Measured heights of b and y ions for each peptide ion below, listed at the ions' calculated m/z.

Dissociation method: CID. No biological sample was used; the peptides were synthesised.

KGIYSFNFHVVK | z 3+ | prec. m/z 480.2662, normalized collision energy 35
147.11 61 y1
150.11 1 b3++
173.13 2 y3++
186.12 6 b2
241.66 49 y4++
246.18 85 y2
275.16 14 b5++
299.21 19 b3
315.19 60 y5++
345.25 107 y3
348.69 7 b6++
372.21 75 y6++
405.71 14 b7++
445.75 84 y7++
462.27 74 b4
482.31 20 y4
547.77 246 b9++
549.30 158 b5
570.80 137 y9++
597.31 368 b10++
627.34 87 y10++
629.38 228 y5
646.84 429 b11++
655.85 999 y11++
696.37 89 b6
743.42 219 y6
810.41 82 b7
890.49 44 y7
957.48 37 b8
977.52 61 y8
1094.54 3 b9
1140.58 25 y9
1193.61 1 b10

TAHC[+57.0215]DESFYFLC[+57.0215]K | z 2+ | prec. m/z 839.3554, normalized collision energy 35
307.14 32 y2
310.15 24 b3
357.63 7 b6++
401.15 1 b7++
420.23 38 y3
439.22 2 y6++
470.18 16 b4
547.25 7 y8++
556.21 2 b9++
567.30 48 y4
585.21 31 b5
629.75 3 b10++
684.78 9 y10++
686.29 14 b11++
714.25 38 b6
730.36 42 y5
753.31 999 y11++
766.30 8 b12++
788.83 39 y12++
801.28 27 b7
877.43 23 y6
948.35 24 b8
964.46 49 y7
1093.50 68 y8
1111.41 49 b9
1208.53 82 y9
1258.48 51 b10
1368.56 130 y10
1371.57 47 b11
1505.62 5 y11
1531.60 19 b12
1576.66 2 y12

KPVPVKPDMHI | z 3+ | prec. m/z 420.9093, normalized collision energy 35
132.10 39 y1
135.08 2 y2++
163.12 1 b3++
226.15 33 b2
258.12 3 y4++
261.18 3 b5++
269.16 55 y2
306.64 579 y5++
325.22 123 b3
370.69 29 y6++
373.75 27 b7++
400.20 289 y3
420.23 1 y7++
422.28 17 b4
431.26 118 b8++
468.75 427 y8++
496.78 59 b9++
515.23 57 y4
518.29 165 y9++
521.34 239 b5
565.31 543 b10++
566.81 999 y10++
612.28 426 y5
649.44 106 b6
740.38 25 y6
746.49 2 b7
839.44 8 y7
861.52 2 b8
936.50 121 y8
992.56 3 b9

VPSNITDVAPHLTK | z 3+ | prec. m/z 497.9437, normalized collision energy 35
147.11 6 y1
197.13 45 b2
248.16 37 y2
249.66 33 y4++
284.16 11 b3
298.18 397 y5++
333.70 112 y6++
361.24 47 y3
383.23 469 y7++
398.20 22 b4
440.75 51 y8++
491.27 78 y9++
498.30 2 y4
511.29 74 b5
547.81 60 y10++
566.29 51 b11++
595.36 999 y5
604.84 39 y11++
612.34 18 b6
622.84 29 b12++
648.35 448 y12++
666.39 226 y6
673.36 86 b13++
696.88 689 y13++
727.36 540 b7
765.46 52 y7
826.43 301 b8
880.49 86 y8
897.47 54 b9
981.54 57 y9
994.52 1 b10
1094.62 6 y10

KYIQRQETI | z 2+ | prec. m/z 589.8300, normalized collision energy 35
233.15 94 y2
267.16 2 b4++
292.17 140 b2
345.21 17 b5++
362.19 14 y3
405.25 103 b3
409.24 45 b6++
444.25 18 y7++
473.76 449 b7++
490.25 25 y4
524.28 689 b8++
525.78 52 y8++
533.31 961 b4
646.35 313 y5
689.41 129 b5
774.41 500 y6
817.47 85 b6
887.49 974 y7
946.51 161 b7
1047.56 10 b8
1050.56 999 y8

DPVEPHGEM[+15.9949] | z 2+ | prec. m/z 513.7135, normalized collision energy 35
166.05 70 y1
213.09 127 b2
245.09 4 y4++
293.62 1 y5++
295.10 28 y2
312.16 412 b3
338.16 1 b6++
352.12 59 y3
358.14 3 y6++
366.67 7 b7++
407.67 327 y7++
431.19 43 b8++
441.20 530 b4
456.20 467 y8++
489.18 123 y4
538.25 4 b5
586.23 999 y5
675.31 84 b6
715.27 672 y6
732.33 17 b7
814.34 313 y7
861.37 122 b8
911.39 3 y8

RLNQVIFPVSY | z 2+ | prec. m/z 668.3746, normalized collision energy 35
269.11 162 y2
270.19 13 b2
362.73 2 b6++
368.18 3 y3
384.24 5 b3
436.26 19 b7++
465.23 816 y4
484.79 89 b8++
512.29 33 b4
534.32 99 b9++
577.84 310 b10++
611.36 87 b5
612.30 714 y5
724.45 754 b6
725.39 255 y6
824.46 17 y7
871.51 999 b7
952.51 3 y8
968.57 3 b8
1066.56 3 y9
1067.64 268 b9
1154.67 19 b10

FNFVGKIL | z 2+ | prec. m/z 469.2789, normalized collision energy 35
132.10 3 y1
245.19 246 y2
262.12 680 b2
265.19 1 y5++
338.72 57 y6++
347.19 10 b6++
373.28 37 y3
395.74 42 y7++
403.73 98 b7++
409.19 429 b3
430.30 740 y4
508.26 231 b4
529.37 593 y5
565.28 31 b5
676.44 999 y6
693.37 173 b6
790.48 87 y7
806.46 590 b7

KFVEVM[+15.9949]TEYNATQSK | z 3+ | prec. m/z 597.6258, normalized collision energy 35
181.61 1 y3++
232.13 3 y4++
234.14 123 y2
267.65 5 y5++
276.17 20 b2
302.18 2 b5++
324.67 66 y6++
362.20 109 y3
375.24 246 b3
375.70 246 b6++
406.20 207 y7++
426.22 92 b7++
463.25 496 y4
470.72 17 y8++
490.74 244 b8++
504.28 127 b4
521.25 147 y9++
534.29 433 y5
572.27 200 b9++
603.35 209 b5
629.29 244 b10++
644.30 80 y11++
648.33 697 y6
664.81 508 b11++
708.82 79 y12++
715.34 120 b12++
750.39 191 b6
758.35 13 y13++
779.37 257 b13++
811.39 999 y7
822.88 296 b14++
831.89 44 y14++
851.43 92 b7
940.44 73 y8
980.48 245 b8
1041.48 113 y9
1143.54 40 b9
1188.52 1 y10
1257.58 3 b10
1328.62 1 b11
1429.67 3 b12

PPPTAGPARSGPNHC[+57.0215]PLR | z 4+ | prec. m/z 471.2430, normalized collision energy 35
175.12 29 y1
193.13 6 y3++
195.11 30 b2
228.12 9 y5+++
266.13 4 y6+++
273.15 34 y4++
288.20 14 y2
292.17 13 b3
298.49 14 y7+++
317.49 5 y8+++
341.68 76 y5++
385.26 233 y3
393.21 23 b4
398.54 14 y10+++
398.70 14 y6++
423.24 212 b9++
446.56 87 b14+++
447.22 999 y7++
454.57 72 y12+++
473.57 1 y13+++
475.73 4 y8++
495.26 30 b11++
497.25 13 y14+++
499.91 138 b15+++
519.25 28 y9++
530.94 20 y15+++
532.26 36 b16+++
545.29 163 y4
563.29 513 y16+++
569.95 38 b17+++
595.64 466 y17+++
600.81 187 b13++
618.32 15 b7
669.34 92 b14++
681.35 35 y12++
682.35 36 y5
689.36 6 b8
749.35 6 b15++
795.90 30 y15++
796.39 24 y6
797.88 5 b16++
844.43 14 y16++
845.46 14 b9
854.42 1 b17++
892.95 1 y17++
950.46 1 y8

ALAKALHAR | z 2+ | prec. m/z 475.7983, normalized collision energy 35
175.12 140 y1
185.13 344 b2
228.15 9 b5++
246.16 37 y2
256.17 43 b3
284.17 192 y5++
348.22 136 y6++
353.22 19 b7++
383.74 999 y7++
384.26 345 b4
440.28 186 y8++
455.30 180 b5
496.30 248 y4
567.34 607 y5
568.38 196 b6
695.43 122 y6
705.44 43 b7
766.47 805 y7
776.48 65 b8
879.55 2 y8

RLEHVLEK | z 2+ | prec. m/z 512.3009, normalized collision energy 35
147.11 80 y1
268.65 42 b4++
270.19 33 b2
276.16 212 y2
313.19 15 y5++
318.18 255 b5++
374.73 219 b6++
389.24 320 y3
399.24 208 b3
434.25 106 y7++
439.25 796 b7++
488.31 185 y4
536.29 267 b4
625.37 138 y5
635.36 553 b5
748.45 969 b6
754.41 45 y6
867.49 74 y7
877.49 999 b7